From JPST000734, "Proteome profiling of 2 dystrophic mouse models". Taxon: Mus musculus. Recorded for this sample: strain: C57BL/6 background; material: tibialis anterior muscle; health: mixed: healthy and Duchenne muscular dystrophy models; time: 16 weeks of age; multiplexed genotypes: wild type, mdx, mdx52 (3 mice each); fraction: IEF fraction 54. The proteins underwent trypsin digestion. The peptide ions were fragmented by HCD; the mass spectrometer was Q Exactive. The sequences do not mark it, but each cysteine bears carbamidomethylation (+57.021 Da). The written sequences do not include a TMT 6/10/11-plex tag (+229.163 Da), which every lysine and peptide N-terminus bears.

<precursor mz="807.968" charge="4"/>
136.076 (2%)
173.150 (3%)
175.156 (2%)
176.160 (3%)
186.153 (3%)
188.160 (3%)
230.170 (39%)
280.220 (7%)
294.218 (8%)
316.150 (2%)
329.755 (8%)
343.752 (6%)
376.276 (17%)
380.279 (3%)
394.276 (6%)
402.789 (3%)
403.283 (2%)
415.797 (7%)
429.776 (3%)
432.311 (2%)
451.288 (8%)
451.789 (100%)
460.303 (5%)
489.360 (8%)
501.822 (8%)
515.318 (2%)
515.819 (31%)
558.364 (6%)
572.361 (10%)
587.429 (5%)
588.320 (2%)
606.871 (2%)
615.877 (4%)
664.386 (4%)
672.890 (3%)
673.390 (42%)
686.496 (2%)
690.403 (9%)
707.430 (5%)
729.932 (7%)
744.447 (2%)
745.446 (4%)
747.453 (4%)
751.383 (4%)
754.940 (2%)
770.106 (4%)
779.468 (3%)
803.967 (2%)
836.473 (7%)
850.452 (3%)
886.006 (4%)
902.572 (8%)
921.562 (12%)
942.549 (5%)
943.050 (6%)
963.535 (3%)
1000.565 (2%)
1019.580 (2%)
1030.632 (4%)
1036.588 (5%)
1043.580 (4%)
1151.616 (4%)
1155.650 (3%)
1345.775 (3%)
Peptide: KVTDQISDIVYKDDLTW[+31.9898]LK (90%)
Modifications: dioxidation on W17
Formula: C136[13C]16H246N28[15N]4O43
Cleavages seen: 17 of 18
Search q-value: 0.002
Peak identities:
| m/z | ion |
|---|---|
| 136.076 | Y immonium |
| 230.170 | tag ion |
| 294.218 | b1(2+) |
| 316.150 | internal VTD |
| 343.752 | b2(2+) |
| 376.276 | y1 |
| 394.276 | b3(2+) |
| 451.789 | b4(2+) |
| 489.360 | y2 |
| 515.819 | b5(2+) |
| 572.361 | b6(2+) |
| 587.429 | b1 |
| 588.320 | internal KDD |
| 606.871 | b7-18(2+) |
| 615.877 | b7(2+) |
| 664.386 | b8-18(2+) |
| 673.390 | b8(2+) |
| 686.496 | b2 |
| 690.403 | y3-17 |
| 707.430 | y3 |
| 729.932 | b9(2+) |
| 751.383 | internal YKDD |
| 754.940 | y8(2+) |
| 770.106 | b14(3+) |
| 779.468 | b10(2+) |
| 836.473 | y9(2+) |
| 886.006 | y10(2+) |
| 902.572 | b4 |
| 921.562 | y5 |
| 942.549 | y11(2+) |
| 943.050 | y11(2+) 13C |
| 1030.632 | b5 |
| 1036.588 | y6 |
| 1043.580 | y13(2+) |
| 1151.616 | y7 |
| 1345.775 | b8 |